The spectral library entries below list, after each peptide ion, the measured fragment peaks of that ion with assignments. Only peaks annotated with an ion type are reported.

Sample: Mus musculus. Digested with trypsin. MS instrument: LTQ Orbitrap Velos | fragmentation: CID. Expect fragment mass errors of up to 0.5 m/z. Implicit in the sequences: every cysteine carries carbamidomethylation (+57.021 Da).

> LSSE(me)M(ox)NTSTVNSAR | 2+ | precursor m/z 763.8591
333.26	80	y3+
413.27	33	b4-H2O+
429.29	26	y4-H2O+
447.26	273	y4+
448.22	63	y4+ M+1
546.26	140	y5+
560.26	19	b5-H2O+
647.40	182	y6+
648.31	84	y6+ M+1
654.91	227	y12-H2O++
663.87	249	y12++
674.33	26	b6-H2O+
707.44	86	y13++
734.38	379	y7+
735.44	94	y7+ M+1
755.06	999	prec-H2O++
775.31	26	b7-H2O+
776.38	51	b7-NH3+
793.46	37	b7+
835.50	134	y8+
836.43	74	y8+ M+1
862.41	32	b8-H2O+
863.42	34	b8-NH3+
880.43	23	b8+
932.43	24	y9-NH3+
949.46	224	y9+
950.51	57	y9+ M+1
963.34	21	b9-H2O+
981.41	21	b9+
1079.48	21	y10-NH3+
1080.42	68	b10+
1081.54	48	b10+ M+1
1096.41	155	y10+
1097.42	94	y10+ M+1
1176.54	23	b11-H2O+
1194.60	25	b11+
1335.59	32	b13-NH3+
1352.61	22	b13+
Match probability: 0.90